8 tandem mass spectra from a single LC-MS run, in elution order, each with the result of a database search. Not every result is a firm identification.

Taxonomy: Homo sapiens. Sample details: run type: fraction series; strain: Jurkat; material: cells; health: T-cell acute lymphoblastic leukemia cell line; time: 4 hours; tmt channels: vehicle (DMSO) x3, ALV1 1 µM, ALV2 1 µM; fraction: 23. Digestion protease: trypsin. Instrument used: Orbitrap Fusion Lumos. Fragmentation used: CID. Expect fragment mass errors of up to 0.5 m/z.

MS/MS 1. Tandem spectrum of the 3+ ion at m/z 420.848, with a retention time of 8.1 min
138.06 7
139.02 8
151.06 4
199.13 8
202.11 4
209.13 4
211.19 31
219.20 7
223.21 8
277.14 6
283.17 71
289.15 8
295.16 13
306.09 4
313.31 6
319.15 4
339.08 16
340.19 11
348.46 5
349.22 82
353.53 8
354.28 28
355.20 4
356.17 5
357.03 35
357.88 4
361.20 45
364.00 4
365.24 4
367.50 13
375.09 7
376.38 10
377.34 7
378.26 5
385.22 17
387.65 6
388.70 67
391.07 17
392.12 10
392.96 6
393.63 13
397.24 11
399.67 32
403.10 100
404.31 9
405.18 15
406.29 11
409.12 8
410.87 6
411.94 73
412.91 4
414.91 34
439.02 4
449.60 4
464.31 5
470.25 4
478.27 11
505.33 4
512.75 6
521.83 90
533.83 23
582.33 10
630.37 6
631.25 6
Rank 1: none found
Measured neutral mass: 1259.522 Da

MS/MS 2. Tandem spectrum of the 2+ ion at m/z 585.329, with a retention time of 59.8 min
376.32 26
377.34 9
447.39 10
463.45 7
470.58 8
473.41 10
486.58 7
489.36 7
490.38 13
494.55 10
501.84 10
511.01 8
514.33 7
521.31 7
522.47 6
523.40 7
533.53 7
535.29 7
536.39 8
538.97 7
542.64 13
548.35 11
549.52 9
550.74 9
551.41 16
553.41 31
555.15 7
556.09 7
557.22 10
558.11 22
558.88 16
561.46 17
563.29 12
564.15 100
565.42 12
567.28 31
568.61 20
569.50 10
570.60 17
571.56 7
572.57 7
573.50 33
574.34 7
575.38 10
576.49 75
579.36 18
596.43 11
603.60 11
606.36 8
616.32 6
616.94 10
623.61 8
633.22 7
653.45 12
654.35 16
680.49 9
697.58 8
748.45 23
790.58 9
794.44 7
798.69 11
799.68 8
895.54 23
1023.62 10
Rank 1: none found
Measured neutral mass: 1168.643 Da

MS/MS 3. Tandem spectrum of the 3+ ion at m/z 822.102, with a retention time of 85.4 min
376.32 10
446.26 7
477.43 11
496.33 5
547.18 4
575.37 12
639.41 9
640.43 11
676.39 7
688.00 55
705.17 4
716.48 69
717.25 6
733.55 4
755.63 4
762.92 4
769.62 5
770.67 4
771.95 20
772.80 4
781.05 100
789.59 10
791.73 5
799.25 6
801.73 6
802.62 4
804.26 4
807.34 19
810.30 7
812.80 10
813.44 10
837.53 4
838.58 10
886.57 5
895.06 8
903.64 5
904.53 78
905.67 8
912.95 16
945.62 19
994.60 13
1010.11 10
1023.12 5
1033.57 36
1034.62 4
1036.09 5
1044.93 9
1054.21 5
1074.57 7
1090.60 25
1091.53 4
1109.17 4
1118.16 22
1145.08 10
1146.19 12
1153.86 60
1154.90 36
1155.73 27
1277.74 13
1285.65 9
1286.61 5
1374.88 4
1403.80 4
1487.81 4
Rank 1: none found
Measured neutral mass: 2463.284 Da

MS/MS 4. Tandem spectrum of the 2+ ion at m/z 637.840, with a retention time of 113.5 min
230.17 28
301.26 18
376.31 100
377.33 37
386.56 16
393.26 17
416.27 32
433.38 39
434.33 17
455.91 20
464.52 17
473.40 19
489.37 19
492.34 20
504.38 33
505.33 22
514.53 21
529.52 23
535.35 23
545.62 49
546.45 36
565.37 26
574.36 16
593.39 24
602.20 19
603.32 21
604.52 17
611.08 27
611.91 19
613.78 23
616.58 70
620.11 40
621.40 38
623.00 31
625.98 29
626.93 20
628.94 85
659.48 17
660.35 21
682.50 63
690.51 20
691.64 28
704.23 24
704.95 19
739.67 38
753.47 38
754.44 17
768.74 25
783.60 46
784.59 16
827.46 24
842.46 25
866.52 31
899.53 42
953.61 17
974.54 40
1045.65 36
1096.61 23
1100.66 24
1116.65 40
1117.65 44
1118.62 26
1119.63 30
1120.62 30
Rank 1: (tmt)-AFSFPSSFR
Estimated confidence: very likely, 90%
Measured neutral mass: 1273.665 Da
Order not fixed by the main ion series: P5-S6
Labelled peaks:
ion	m/z
y5	593.39
y7	827.46
y8	974.54
b1	301.26
b3	535.35
b4	682.50
b6	866.52
b7	953.61
b8	1100.66
precursor-H2O^2	628.94

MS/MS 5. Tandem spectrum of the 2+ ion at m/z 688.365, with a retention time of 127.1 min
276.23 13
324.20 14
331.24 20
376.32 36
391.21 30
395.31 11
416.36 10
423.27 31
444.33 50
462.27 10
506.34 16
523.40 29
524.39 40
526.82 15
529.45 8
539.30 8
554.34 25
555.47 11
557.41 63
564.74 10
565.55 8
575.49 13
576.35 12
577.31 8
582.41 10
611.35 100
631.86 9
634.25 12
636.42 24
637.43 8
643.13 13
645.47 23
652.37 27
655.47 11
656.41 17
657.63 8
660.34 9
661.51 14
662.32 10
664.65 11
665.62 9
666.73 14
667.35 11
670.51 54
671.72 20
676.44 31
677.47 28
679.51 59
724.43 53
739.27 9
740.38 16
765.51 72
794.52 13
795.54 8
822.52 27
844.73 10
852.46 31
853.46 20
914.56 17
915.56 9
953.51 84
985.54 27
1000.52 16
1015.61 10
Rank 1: none found
Measured neutral mass: 1374.715 Da

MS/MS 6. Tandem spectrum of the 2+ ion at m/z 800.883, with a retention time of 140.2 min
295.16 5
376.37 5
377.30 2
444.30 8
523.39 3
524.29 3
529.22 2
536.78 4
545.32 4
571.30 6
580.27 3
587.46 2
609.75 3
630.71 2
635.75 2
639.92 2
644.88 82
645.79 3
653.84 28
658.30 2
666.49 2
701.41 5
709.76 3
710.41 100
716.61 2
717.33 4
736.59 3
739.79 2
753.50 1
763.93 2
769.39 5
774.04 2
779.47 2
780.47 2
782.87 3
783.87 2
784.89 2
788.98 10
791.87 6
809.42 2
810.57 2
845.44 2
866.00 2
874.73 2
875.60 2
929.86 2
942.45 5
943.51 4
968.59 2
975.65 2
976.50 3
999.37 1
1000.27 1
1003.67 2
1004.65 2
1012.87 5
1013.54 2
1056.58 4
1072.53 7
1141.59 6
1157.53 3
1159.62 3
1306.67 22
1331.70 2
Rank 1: unassigned
Measured neutral mass: 1599.751 Da

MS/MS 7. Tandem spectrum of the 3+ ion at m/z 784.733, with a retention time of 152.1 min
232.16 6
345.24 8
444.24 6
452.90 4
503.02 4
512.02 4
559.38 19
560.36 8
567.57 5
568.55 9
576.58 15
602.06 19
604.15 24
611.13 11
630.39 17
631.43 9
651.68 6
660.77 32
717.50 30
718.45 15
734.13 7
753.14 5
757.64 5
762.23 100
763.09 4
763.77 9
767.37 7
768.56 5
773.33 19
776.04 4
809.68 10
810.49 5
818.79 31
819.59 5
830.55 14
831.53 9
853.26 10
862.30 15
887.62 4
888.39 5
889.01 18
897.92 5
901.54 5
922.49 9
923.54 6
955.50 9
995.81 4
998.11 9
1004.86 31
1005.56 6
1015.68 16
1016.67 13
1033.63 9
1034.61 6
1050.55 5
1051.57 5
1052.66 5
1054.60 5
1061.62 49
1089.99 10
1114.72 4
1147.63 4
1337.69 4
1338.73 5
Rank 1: unidentified
Measured neutral mass: 2351.177 Da

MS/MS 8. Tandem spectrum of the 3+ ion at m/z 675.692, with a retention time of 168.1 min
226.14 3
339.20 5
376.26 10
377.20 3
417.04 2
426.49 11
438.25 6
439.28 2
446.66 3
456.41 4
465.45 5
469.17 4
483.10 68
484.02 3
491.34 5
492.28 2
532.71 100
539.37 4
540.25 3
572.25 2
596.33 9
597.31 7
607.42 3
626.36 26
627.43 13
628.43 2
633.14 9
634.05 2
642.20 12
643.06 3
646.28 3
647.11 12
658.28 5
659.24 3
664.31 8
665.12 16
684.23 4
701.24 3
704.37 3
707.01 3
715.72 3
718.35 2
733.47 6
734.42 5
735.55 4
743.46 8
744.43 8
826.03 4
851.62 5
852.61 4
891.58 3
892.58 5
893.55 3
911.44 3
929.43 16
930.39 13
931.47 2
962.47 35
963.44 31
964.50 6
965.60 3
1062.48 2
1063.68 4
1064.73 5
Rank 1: unidentified
Measured neutral mass: 2024.054 Da